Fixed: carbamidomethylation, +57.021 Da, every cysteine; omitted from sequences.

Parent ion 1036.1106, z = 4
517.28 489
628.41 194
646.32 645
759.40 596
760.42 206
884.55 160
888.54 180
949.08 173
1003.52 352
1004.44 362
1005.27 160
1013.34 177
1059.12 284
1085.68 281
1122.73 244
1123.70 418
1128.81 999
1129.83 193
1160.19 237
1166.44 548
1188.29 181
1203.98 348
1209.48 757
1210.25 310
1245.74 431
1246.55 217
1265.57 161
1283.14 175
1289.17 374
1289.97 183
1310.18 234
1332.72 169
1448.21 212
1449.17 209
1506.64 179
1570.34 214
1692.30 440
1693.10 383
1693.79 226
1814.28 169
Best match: KEDSDEEEDDDSEEDEEDDEDEDEDEDEIEPAAMK with a sodium ion in place of a proton (+21.982 Da); the site is not settled
Posterior probability: 40%
Precursor neutral mass: 4140.413 Da
Peak annotations:
517.28	y5
628.41	y6-18
646.32	y6
759.40	y7
760.42	y7 M+1
884.55	b15^2
888.54	y8
949.08	b16^2
1003.52	y9
1004.44	b17-18^2
1013.34	b17^2
1059.12	y18^2
1123.70	y19^2
1128.81	b19^2
1188.29	y20^2
1203.98	b20^2
1245.74	y21^2
1310.18	y22^2
1448.21	b24^2
1506.64	b13-17
1570.34	b26^2
1692.30	b28^2

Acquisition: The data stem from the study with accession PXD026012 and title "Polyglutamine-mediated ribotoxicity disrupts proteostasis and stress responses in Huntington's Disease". Species in the dataset: Homo sapiens and Mus musculus. Digestion was done with trypsin. Fragment m/z values are accurate only to about 0.5.